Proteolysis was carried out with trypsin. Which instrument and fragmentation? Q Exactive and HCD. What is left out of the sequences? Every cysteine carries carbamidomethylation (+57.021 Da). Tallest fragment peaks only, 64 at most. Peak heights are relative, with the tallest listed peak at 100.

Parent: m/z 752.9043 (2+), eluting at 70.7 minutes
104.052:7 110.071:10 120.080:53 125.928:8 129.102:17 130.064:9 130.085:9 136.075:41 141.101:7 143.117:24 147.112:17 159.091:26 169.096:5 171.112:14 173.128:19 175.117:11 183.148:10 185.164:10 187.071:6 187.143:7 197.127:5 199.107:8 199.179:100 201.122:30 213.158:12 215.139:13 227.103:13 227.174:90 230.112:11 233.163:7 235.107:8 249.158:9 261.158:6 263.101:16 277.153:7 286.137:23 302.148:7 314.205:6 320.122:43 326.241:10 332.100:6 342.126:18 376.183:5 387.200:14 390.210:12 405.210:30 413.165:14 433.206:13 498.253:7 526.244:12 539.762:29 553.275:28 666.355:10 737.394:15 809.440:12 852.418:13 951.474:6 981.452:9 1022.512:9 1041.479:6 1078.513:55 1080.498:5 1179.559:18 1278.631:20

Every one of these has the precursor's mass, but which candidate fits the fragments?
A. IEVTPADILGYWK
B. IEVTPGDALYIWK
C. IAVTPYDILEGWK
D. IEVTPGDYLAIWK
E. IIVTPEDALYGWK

Chosen: E (IIVTPEDALYGWK). Matched ions (b and y): 3 for A, 1 for B, 2 for C, 1 for D and 13 for E.

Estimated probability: 99%
Ions assigned: {"y1-H2O": 129.102, "y1-NH3": 130.085, "imm Y": 136.075, "y1": 147.112, "imm W": 159.091, "int(TP-CO)": 171.112, "int(VT-CO)": 173.128, "int(IV-CO)": 185.164, "int(DA)": 187.071, "int(TP)": 199.107, "a2": 199.179, "int(VT)": 201.122, "int(IV)": 213.158, "int(PE)": 227.103, "b2": 227.174, "int(LY-CO)": 249.158, "int(LY)": 277.153, "int(IVT)": 314.205, "b3": 326.241, "int(PED)": 342.126, "y3": 390.210, "int(ALYG)": 405.210, "int(PEDA)": 413.165, "int(PEDAL)": 526.244, "y9++": 539.762, "y4": 553.275, "y5": 666.355, "y6": 737.394, "y7": 852.418, "y8": 981.452, "y9": 1078.513, "y10": 1179.559, "y11": 1278.631}